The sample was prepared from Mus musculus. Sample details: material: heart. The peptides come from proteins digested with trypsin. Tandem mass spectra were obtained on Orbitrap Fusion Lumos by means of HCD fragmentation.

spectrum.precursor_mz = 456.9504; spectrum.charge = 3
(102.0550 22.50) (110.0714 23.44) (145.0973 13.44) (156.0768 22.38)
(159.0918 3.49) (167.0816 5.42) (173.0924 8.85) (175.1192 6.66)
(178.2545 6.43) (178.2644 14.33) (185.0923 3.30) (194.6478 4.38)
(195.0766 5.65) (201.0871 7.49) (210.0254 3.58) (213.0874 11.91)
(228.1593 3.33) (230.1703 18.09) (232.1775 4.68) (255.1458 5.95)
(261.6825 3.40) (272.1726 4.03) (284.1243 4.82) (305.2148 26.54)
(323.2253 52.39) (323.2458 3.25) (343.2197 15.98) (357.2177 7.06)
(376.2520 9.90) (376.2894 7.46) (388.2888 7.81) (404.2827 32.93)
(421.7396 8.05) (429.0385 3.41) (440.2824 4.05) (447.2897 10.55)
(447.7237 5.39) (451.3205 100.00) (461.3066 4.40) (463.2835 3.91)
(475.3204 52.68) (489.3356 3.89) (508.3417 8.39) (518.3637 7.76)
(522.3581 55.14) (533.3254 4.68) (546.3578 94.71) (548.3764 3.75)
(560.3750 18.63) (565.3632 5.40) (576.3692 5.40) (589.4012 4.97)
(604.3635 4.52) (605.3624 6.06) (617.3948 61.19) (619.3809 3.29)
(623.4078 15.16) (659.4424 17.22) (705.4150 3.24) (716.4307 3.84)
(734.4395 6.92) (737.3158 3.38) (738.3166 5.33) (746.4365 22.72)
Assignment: [+304.2071]-VAAAETAK[+304.2071] (confidence 99%)
Share of listed intensity explained: 59%
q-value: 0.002
Observed mass: 1367.829 Da
Labelled peaks:
(102.0550 22.50) [immonium E] (110.0714 23.44) [n/a] (145.0973 13.44) [internal TA-CO] (156.0768 22.38) [n/a]
(159.0918 3.49) [n/a] (167.0816 5.42) [n/a] (173.0924 8.85) [internal TA] (175.1192 6.66) [n/a]
(178.2545 6.43) [n/a] (178.2644 14.33) [n/a] (185.0923 3.30) [n/a] (194.6478 4.38) [n/a]
(195.0766 5.65) [n/a] (201.0871 7.49) [internal AE] (210.0254 3.58) [n/a] (213.0874 11.91) [n/a]
(228.1593 3.33) [n/a] (230.1703 18.09) [n/a] (232.1775 4.68) [n/a] (255.1458 5.95) [n/a]
(261.6825 3.40) [y2^2] (272.1726 4.03) [n/a] (284.1243 4.82) [n/a] (305.2148 26.54) [whole tag]
(323.2253 52.39) [n/a] (323.2458 3.25) [n/a] (343.2197 15.98) [n/a] (357.2177 7.06) [n/a]
(376.2520 9.90) [n/a] (376.2894 7.46) [a1] (388.2888 7.81) [n/a] (404.2827 32.93) [b1]
(421.7396 8.05) [n/a] (429.0385 3.41) [n/a] (440.2824 4.05) [n/a] (447.2897 10.55) [n/a]
(447.7237 5.39) [n/a] (451.3205 100.00) [y1] (461.3066 4.40) [n/a] (463.2835 3.91) [n/a]
(475.3204 52.68) [b2] (489.3356 3.89) [n/a] (508.3417 8.39) [n/a] (518.3637 7.76) [a3]
(522.3581 55.14) [y2] (533.3254 4.68) [n/a] (546.3578 94.71) [b3] (548.3764 3.75) [n/a]
(560.3750 18.63) [n/a] (565.3632 5.40) [n/a] (576.3692 5.40) [n/a] (589.4012 4.97) [a4]
(604.3635 4.52) [n/a] (605.3624 6.06) [n/a] (617.3948 61.19) [b4] (619.3809 3.29) [n/a]
(623.4078 15.16) [y3] (659.4424 17.22) [n/a] (705.4150 3.24) [n/a] (716.4307 3.84) [n/a]
(734.4395 6.92) [y4-H2O] (737.3158 3.38) [n/a] (738.3166 5.33) [n/a] (746.4365 22.72) [b5]